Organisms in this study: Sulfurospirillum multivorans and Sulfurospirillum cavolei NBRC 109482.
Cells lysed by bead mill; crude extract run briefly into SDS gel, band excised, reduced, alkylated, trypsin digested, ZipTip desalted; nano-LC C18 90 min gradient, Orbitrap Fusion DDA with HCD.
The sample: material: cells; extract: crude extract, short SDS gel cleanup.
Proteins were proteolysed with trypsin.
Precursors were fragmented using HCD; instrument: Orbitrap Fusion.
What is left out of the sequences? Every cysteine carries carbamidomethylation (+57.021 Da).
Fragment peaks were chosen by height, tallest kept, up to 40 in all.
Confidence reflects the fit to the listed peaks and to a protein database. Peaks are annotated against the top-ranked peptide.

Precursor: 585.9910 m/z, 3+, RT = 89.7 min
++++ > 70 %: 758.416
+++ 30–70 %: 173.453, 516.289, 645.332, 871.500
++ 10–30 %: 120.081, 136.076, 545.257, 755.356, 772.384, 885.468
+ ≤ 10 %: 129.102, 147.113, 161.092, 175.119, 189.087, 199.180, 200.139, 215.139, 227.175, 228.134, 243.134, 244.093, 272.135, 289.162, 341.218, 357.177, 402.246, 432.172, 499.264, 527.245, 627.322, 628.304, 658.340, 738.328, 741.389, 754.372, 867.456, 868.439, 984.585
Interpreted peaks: 175.119: y(1) +R, 289.162: y(2) +N, 402.246: y(3) +I, 516.289: y(4) +N, 645.332: y(5) +E, 758.416: y(6) +L, 871.500: y(7) +L, 984.585: y(8) +I, 189.087: b(2) +TS, 432.172: b(4) +NE, 545.257: b(5) +L, 658.340: b(6) +L, 772.384: b(7) +N, 885.468: b(8) +I, 272.135: y(2)-NH3, 499.264: y(4)-NH3, 627.322: y(5)-H2O, 628.304: y(5)-NH3, 741.389: y(6)-NH3, 527.245: b(5)-H2O, 754.372: b(7)-H2O, 755.356: b(7)-NH3, 867.456: b(8)-H2O, 868.439: b(8)-NH3, 161.092: a(2), 199.180: LL-CO internal, 200.139: LN-CO internal, 215.139: EL-CO internal, 227.175: LL internal, 228.134: LN internal, 243.134: EL internal, 244.093: NE internal, 341.218: LLN internal, 357.177: NEL internal
ID: TSNELLNILLENINR
Confidence in the match: 99%
Elemental formula: C75H130N22O26
Monoisotopic mass: 1754.9527 Da
Matched intensity: 86%
Backbone bonds with an ion: 12 of 14
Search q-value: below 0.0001
Source protein: ATPase domain-containing protein (SMUL_2221, A0AA86AND3)
Protein's organism: Sulfurospirillum multivorans
Measured neutral mass: 1754.951 Da